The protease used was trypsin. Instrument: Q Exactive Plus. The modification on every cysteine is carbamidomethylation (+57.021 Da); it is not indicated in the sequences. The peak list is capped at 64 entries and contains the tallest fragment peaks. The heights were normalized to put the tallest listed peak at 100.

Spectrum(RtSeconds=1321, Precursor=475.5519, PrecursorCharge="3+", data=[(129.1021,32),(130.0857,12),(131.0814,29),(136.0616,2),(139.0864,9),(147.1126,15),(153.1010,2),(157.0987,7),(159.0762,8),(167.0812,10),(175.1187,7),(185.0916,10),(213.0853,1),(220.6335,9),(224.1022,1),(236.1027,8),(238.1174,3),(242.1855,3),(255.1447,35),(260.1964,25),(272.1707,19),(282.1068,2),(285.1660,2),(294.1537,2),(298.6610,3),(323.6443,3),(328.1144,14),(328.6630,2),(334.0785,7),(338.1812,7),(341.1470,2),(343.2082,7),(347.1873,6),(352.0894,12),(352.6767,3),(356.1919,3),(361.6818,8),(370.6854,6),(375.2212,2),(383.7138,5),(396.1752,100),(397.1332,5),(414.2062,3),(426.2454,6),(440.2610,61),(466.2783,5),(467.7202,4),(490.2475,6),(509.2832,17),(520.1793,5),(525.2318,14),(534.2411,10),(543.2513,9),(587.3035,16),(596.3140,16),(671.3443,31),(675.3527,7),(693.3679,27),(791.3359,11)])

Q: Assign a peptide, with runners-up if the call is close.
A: QREEKS[Phospho]PDDLK
Confidence: almost certain

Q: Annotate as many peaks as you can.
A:
* 129.1021 = y1-H2O
* 130.0857 = y1-NH3
* 147.1126 = y1
* 242.1855 = y2-H2O
* 260.1964 = y2
* 285.1660 = b2
* 294.1537 = y5^2+
* 328.1144 = int. PDD
* 328.6630 = y6-H3PO4^2+
* 370.6854 = b6-H3PO4^2+
* 375.2212 = y3
* 414.2062 = b3
* 490.2475 = y4
* 525.2318 = b4-H2O
* 534.2411 = b9-H3PO4^2+
* 543.2513 = b4
* 587.3035 = y5
* 671.3443 = b5

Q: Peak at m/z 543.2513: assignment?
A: The identity of the m/z 543.2513 peak is b4: the first 4 residues (QREE), charge 1+.

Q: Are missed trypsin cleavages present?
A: Missed cleavage count: 2; located after R2 and K5.

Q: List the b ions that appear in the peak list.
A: b2, b3, b4 and b5.

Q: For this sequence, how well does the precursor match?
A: The mass error is -0.4 ppm, as the calculated m/z is 475.5521.